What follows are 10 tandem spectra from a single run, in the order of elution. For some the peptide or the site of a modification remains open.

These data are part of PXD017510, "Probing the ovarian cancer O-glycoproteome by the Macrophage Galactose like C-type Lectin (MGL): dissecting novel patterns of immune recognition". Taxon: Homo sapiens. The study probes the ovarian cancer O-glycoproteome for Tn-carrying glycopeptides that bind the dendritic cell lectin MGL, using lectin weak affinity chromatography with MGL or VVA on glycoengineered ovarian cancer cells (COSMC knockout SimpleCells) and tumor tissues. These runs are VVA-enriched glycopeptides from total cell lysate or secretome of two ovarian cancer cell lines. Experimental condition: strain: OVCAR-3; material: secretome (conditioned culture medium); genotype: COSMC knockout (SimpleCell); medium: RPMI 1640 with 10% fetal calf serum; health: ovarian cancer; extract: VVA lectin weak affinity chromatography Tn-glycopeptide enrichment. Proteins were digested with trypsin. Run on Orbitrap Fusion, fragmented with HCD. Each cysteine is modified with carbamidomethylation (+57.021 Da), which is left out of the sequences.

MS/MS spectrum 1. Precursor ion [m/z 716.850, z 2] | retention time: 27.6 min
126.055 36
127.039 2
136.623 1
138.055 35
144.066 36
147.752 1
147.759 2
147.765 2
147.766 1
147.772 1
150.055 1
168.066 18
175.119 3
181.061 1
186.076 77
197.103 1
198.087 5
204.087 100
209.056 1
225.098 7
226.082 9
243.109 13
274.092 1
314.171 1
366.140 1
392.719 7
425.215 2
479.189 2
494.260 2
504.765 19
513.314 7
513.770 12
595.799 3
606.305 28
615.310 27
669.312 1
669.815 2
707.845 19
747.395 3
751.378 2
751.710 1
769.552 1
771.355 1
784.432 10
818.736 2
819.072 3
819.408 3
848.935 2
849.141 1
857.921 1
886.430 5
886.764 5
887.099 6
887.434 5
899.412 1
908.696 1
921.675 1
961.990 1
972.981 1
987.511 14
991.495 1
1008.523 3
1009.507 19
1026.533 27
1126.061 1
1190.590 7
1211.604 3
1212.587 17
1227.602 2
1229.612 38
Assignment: unknown

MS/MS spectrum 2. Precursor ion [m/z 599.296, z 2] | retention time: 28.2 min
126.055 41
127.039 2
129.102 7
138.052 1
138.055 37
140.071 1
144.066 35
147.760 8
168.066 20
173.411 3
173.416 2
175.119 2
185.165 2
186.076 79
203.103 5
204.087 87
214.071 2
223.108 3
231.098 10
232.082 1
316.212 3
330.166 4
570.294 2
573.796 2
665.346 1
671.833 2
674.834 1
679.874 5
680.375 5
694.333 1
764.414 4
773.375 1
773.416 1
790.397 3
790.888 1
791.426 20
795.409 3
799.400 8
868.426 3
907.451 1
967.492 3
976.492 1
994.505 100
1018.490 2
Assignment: unknown

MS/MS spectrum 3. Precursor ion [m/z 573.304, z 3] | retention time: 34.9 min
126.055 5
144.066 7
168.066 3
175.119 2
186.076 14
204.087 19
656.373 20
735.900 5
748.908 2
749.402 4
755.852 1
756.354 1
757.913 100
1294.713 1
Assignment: unassigned

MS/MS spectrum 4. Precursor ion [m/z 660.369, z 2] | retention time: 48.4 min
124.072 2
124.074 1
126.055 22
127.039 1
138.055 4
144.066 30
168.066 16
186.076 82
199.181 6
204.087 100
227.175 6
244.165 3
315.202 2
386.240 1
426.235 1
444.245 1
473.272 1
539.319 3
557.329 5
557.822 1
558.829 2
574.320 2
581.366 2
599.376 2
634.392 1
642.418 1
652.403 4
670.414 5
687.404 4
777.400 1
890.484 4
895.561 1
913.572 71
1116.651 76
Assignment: unknown

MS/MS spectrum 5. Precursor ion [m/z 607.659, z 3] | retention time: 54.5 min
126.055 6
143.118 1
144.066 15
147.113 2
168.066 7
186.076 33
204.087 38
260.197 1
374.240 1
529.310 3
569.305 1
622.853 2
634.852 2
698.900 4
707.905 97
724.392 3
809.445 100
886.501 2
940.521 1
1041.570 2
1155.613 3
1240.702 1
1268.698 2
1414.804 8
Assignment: no reliable match

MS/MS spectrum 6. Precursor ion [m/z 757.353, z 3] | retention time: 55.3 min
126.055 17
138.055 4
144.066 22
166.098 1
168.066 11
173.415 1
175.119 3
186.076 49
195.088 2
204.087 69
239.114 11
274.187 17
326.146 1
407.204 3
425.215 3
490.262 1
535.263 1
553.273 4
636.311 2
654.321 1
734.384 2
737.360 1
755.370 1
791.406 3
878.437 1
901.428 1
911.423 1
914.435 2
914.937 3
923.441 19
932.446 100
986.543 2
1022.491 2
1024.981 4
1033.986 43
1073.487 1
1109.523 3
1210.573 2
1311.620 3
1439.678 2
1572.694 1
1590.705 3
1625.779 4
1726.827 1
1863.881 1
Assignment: HTSVQTTS(+203.08)S(+203.08)GSGPFTDVR
Assignment confidence: 0.30
Peak annotations: 175.119: y1 | 274.187: y2 | 490.262: y4 | 734.384: y6 | 791.406: y7 | 878.437: y8 | 239.114: b2 | 326.146: b3 | 425.215: b4 | 553.273: b5 | 654.321: b6 | 755.370: b7 | 407.204: b4-H2O | 535.263: b5-H2O | 636.311: b6-H2O | 737.360: b7-H2O

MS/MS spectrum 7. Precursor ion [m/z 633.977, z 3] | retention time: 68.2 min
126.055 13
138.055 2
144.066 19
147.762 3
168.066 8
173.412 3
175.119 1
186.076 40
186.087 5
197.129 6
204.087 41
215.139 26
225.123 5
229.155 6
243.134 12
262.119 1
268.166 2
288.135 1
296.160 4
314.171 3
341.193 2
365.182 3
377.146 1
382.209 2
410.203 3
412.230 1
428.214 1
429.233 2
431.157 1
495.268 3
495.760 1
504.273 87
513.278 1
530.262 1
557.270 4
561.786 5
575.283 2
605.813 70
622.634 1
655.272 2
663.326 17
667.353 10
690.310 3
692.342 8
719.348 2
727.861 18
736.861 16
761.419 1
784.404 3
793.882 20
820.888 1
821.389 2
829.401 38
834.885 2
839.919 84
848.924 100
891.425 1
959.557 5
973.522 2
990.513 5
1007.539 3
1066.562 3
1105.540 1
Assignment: ELANFDPS(+203.08)RPGPPSGR
Assignment confidence: 0.55
Peak annotations: 175.119: y1 | 513.278: y5 | 667.353: y7 | 412.230: y8²⁺ | 605.813: y10²⁺ | 663.326: y11²⁺ | 736.861: y12²⁺ | 793.882: y13²⁺ | 829.401: y14²⁺ | 243.134: b2 | 314.171: b3 | 428.214: b4 | 575.283: b5 | 690.310: b6 | 495.268: y5-H2O | 727.861: y12-H2O²⁺ | 820.888: y14-NH3²⁺ | 225.123: b2-H2O | 296.160: b3-H2O | 410.203: b4-H2O | 557.270: b5-H2O | 215.139: a2 | 377.146: internal NFD | 821.389: y14-NH3²⁺ iso1

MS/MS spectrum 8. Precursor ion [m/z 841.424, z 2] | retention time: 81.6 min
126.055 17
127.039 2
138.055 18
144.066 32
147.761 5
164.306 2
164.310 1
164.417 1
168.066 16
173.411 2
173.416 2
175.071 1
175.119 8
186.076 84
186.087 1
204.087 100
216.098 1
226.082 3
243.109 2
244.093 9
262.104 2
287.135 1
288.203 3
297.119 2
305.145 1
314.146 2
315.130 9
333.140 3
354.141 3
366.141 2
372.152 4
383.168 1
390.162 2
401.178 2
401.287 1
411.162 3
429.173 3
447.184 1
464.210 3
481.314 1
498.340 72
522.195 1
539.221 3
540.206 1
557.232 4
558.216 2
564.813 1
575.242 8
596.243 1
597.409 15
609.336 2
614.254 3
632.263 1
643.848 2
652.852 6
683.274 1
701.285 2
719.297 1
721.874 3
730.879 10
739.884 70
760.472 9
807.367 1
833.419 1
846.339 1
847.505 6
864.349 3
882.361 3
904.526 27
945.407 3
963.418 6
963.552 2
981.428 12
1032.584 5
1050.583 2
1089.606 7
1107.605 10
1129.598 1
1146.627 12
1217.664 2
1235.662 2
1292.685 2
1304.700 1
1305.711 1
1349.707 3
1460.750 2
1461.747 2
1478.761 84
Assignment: SSSAGGQGS(+203.08)YVPLLR
Assignment confidence: 0.55
Peak annotations: 175.119: y1 | 288.203: y2 | 401.287: y3 | 498.340: y4 | 597.409: y5 | 760.472: y6 | 1050.583: y7 | 1107.605: y8 | 1235.662: y9 | 1292.685: y10 | 1349.707: y11 | 175.071: b2 | 262.104: b3 | 333.140: b4 | 390.162: b5 | 447.184: b6 | 575.242: b7 | 632.263: b8 | 481.314: y4-NH3 | 1217.664: y9-H2O | 609.336: y9-H2O²⁺ | 244.093: b3-H2O | 315.130: b4-H2O | 372.152: b5-H2O | 429.173: b6-H2O | 557.232: b7-H2O | 558.216: b7-NH3 | 614.254: b8-H2O | 305.145: a4 | 186.087: internal AGG | 216.098: internal SAG | 243.109: internal GGQ | 314.146: internal AGGQ

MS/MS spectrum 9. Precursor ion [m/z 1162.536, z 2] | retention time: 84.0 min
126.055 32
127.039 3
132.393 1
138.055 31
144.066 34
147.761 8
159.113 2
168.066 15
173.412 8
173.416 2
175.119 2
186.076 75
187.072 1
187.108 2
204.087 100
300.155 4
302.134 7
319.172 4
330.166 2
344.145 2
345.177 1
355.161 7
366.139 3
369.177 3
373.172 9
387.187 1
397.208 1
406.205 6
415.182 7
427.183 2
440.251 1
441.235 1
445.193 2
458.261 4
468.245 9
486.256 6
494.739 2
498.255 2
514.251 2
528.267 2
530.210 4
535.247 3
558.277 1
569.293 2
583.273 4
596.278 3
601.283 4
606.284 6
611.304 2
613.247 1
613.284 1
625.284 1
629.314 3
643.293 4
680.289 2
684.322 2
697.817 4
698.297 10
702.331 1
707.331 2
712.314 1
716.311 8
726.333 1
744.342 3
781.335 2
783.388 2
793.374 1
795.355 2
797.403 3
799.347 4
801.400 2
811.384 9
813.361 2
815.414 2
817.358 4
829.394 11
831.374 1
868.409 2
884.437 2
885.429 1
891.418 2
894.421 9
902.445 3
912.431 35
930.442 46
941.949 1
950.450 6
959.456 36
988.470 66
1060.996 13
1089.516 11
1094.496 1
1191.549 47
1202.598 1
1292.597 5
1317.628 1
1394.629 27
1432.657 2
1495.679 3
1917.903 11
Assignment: not identified

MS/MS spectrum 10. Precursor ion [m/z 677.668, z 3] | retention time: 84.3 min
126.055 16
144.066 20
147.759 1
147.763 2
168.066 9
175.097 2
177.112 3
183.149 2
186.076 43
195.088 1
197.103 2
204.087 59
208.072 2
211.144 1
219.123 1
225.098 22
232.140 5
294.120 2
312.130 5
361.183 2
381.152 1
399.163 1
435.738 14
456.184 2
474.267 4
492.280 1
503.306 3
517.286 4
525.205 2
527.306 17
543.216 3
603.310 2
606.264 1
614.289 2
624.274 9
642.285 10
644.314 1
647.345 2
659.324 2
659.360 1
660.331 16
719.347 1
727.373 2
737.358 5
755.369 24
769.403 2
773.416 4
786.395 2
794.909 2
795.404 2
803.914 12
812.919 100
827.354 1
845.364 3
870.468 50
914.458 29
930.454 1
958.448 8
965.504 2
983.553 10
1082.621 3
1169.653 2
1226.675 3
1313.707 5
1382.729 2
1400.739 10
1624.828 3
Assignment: SHSS(+203.08)GS(+203.08)VLPLGELEGR
Assignment confidence: 0.75
Not ruled out: SHS(+203.08)S(+203.08)GSVLPLGELEGR (confidence 0.15)
These differ only in where the modification sits.
Peak annotations, assuming the first: 232.140: y2 | 361.183: y3 | 474.267: y4 | 603.310: y5 | 660.331: y6 | 773.416: y7 | 870.468: y8 | 435.738: y8²⁺ | 983.553: y9 | 492.280: y9²⁺ | 1082.621: y10 | 225.098: b2 | 312.130: b3 | 294.120: b3-H2O | 197.103: a2